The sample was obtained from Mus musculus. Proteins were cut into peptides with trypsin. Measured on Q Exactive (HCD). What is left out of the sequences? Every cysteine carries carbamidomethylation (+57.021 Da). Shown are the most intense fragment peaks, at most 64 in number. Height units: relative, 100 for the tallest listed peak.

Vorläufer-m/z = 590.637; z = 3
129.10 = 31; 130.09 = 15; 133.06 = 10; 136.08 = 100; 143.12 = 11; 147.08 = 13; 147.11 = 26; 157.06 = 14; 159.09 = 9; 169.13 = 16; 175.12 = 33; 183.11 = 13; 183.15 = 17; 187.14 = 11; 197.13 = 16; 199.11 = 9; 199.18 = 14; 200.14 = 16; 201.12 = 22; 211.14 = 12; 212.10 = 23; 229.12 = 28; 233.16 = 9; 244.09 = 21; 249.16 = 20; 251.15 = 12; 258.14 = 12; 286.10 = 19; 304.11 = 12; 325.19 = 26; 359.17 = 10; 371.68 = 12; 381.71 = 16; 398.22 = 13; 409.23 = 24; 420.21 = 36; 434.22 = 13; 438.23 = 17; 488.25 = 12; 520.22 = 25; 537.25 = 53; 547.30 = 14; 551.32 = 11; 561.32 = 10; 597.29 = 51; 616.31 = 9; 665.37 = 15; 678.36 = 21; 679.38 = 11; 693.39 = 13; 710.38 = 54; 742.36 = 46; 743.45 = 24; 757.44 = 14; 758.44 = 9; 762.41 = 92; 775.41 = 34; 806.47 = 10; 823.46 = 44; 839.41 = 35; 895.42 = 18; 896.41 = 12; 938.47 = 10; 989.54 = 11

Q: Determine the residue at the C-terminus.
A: Lysine (K)

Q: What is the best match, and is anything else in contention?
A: KFM[Oxidation]NPFNLPNLYQK (99%)

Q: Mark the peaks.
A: 129.10 y1-H2O+, 130.09 y1-NH3+, 136.08 immonium Y, 147.11 y1+, 258.14 y2-NH3+, 325.19 internal-NLP, 359.17 internal-NPF, 381.71 y6++, 438.23 y3+, 488.25 internal-PNLY, 520.22 b4-NH3+, 537.25 b4+, 551.32 y4+, 616.31 internal-PNLYQ, 665.37 y5+, 762.41 y6+, 895.42 b7+, 989.54 y8+
Probably mixed in: SSEMGIENVILGMPHR, charge 3, m/z 590.63; its peaks: 175.12 y1+, 304.11 b3+, 409.23 y3+, 597.29 y5+, 710.38 y6+, 823.46 y7+